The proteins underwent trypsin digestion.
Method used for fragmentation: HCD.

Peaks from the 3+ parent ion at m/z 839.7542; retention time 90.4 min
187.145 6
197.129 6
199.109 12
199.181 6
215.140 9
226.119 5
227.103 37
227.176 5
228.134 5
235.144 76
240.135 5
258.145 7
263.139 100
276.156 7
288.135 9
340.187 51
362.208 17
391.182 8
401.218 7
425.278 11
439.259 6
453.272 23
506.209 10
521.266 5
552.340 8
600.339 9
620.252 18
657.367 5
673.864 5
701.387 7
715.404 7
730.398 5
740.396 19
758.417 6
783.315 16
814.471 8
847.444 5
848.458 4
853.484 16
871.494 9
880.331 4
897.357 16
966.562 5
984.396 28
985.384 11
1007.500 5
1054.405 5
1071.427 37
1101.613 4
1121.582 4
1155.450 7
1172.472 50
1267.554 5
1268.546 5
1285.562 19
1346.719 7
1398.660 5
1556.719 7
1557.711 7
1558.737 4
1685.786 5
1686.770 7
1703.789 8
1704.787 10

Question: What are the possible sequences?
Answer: VYVPELIFGTLLTSSNYNDDEK, almost certain, 99%

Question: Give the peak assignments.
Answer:
- 187.15: int. TL-CO
- 197.13: int. VP
- 199.11: int. PE-CO
- 199.18: int. LI-CO
- 215.14: int. TL
- 227.10: int. PE
- 227.18: int. LI
- 235.14: a_2
- 258.15: y_2-H2O
- 263.14: b_2
- 276.16: y_2
- 340.19: int. PEL
- 362.21: b_3
- 391.18: y_3
- 439.26: int. VPEL
- 453.27: int. PELI
- 506.21: y_4
- 600.34: int. PELIF
- 620.25: y_5
- 657.37: int. PELIFG
- 701.39: b_6
- 783.32: y_6
- 814.47: b_7
- 880.33: y_7-NH3
- 897.36: y_7
- 984.40: y_8
- 1054.41: y_9-NH3
- 1071.43: y_9
- 1101.61: b_10-H2O
- 1155.45: y_10-NH3
- 1172.47: y_10
- 1267.55: y_11-H2O
- 1268.55: y_11-NH3
- 1285.56: y_11
- 1398.66: y_12
- 1556.72: y_14
- 1557.71: y_14 13C
- 1685.79: y_15-H2O
- 1686.77: y_15-NH3
- 1703.79: y_15
- 1704.79: y_15 13C

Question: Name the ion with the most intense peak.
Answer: That's b_2 at m/z 263.139, in other words the first 2 residues (VY), charge 1+.

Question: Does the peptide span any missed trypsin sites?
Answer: It has none.